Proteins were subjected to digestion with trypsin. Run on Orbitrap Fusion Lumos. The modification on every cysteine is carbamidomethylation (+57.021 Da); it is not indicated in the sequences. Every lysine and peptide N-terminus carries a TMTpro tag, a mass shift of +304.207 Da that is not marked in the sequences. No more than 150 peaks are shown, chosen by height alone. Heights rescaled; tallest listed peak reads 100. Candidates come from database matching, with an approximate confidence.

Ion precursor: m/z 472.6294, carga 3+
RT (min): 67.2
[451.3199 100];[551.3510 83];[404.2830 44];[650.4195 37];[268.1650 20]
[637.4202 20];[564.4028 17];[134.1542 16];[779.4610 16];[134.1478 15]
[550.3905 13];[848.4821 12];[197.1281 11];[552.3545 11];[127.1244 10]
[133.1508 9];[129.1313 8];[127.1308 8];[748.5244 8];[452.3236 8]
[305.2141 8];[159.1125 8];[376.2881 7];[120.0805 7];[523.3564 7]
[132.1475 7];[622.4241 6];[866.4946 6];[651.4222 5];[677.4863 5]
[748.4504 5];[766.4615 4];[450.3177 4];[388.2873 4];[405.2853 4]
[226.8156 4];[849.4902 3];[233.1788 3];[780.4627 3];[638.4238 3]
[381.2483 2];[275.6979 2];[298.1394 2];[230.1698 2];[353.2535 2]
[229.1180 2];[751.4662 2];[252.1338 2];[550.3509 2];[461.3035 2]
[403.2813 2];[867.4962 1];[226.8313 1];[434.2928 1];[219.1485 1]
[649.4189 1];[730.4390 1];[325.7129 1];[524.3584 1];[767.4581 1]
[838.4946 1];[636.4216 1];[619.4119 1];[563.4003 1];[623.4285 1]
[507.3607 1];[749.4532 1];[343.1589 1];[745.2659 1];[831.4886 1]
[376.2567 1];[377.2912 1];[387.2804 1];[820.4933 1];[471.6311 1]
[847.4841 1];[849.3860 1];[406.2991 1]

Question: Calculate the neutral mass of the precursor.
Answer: First m/z − 1.00728, then × 3: 1414.866 Da.

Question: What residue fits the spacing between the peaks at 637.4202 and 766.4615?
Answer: Delta = 129.0413; match: glutamate (E) (residue mass 129.0426).

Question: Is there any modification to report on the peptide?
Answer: No.

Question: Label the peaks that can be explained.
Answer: 451.32 y1, 550.39 y2, 275.70 y2++, 637.42 y3, 766.46 y4, 404.28 b1, 551.35 b2, 650.42 b3, 779.46 b4, 866.49 b5, 434.29 y1-NH3, 619.41 y3-H2O, 748.45 y4-H2O, 848.48 b5-H2O, 376.29 a1, 523.36 a2, 622.42 a3, 751.47 a4, 838.49 a5, 229.12 int. VE, 120.08 immonium F, 305.21 intact tag, 127.12 tag reporter, 127.13 tag reporter, 129.13 tag reporter, 132.15 tag reporter, 133.15 tag reporter, 134.15 tag reporter, 134.15 tag reporter, 377.29 a1 13C, 405.29 b1 13C, 452.32 y1 13C, 524.36 a2 13C, 552.35 b2 13C, 623.43 a3 13C, 638.42 y3 13C, 651.42 b3 13C, 749.45 y4-H2O 13C, 767.46 y4 13C, 780.46 b4 13C, 849.49 b5-H2O 13C, 867.50 b5 13C

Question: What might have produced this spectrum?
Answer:
  VFVESVK	99%